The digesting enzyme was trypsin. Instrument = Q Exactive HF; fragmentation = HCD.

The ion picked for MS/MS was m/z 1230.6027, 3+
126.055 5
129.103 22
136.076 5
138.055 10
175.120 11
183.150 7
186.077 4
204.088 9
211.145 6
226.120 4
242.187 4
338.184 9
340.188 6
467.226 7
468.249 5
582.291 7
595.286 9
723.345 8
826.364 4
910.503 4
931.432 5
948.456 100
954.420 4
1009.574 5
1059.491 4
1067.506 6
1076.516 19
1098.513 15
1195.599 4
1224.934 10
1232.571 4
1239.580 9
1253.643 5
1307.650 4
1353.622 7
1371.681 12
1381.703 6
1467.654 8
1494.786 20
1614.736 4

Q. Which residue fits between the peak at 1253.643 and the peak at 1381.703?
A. For a gap of 128.060, the match is glutamine (Q), with residue mass 128.059.

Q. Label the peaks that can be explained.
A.
ion	m/z
y1	175.12
y2	338.18
y3	467.23
y4	595.29
y5	723.35
y7	948.46
y8	1076.52
y9	1239.58
y10	1353.62
y12	1614.74
y17++	1098.51
b8	910.50
b9	1009.57
b11	1253.64
b12	1381.70
b13	1494.79
b22++	1307.65
b23++	1371.68
y7-NH3	931.43
y8-NH3	1059.49
precursor-NH3+++	1224.93
internal LP-CO	183.15
internal LP	211.15
internal QP	226.12
internal LK	242.19
internal PLE	340.19
internal PLEQ	468.25
internal PEQQV	582.29
imm Y	136.08

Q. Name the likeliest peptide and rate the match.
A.
* VSLKPEQQVEDQLPLEQNFNNYQPQQQEYR 99%

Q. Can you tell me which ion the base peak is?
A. The ion y7 gives the peak at m/z 948.456; it corresponds to the last 7 residues (PQQQEYR), charge 1+.

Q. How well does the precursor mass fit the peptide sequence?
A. Theoretical m/z 1230.5992; mass error +2.8 ppm.